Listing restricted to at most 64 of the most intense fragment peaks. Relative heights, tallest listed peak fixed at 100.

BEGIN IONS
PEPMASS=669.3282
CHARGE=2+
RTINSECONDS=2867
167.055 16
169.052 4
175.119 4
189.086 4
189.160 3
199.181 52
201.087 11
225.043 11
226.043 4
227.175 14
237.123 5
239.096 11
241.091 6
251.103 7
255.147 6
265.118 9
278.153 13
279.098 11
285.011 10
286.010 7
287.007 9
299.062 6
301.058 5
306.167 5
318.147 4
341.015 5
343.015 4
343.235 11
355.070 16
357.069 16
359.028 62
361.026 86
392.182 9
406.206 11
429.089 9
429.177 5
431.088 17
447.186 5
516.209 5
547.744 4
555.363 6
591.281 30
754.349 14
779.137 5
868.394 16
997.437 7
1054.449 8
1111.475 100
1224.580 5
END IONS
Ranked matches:
1) IIGGENYGQGSSR [confident]
Modified residues: none
Molecular formula: C55H88N18O21
Calculated mass: 1336.6371 Da
Share of listed intensity explained: 38%
Bond coverage: 9 of 12
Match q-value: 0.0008
Taxon: Aquifex aeolicus
Stretches of unproven order: G8-Q9, G10-S12
Interpreted peaks: 175.119 [y1] | 199.181 [a2] | 227.175 [b2] | 406.206 [y4] | 591.281 [y6] | 754.349 [y7] | 868.394 [y8] | 997.437 [y9] | 1054.449 [y10] | 1111.475 [y11] | 1224.580 [y12]

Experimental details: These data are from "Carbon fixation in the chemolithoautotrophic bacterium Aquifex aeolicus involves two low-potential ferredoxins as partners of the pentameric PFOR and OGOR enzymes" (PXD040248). The analysed material came from Aquifex aeolicus. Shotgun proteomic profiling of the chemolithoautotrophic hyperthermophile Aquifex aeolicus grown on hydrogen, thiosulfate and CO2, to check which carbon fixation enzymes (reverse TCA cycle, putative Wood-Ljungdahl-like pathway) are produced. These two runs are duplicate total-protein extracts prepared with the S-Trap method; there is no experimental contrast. Recorded for this sample: strain: VF5; material: cells; medium: SME mineral medium with thiosulfate under H2/CO2; time: late exponential phase; extract: total protein extract (5% SDS), S-Trap digestion. Proteolysis was carried out with trypsin. Instrument: Q Exactive; fragmentation: HCD.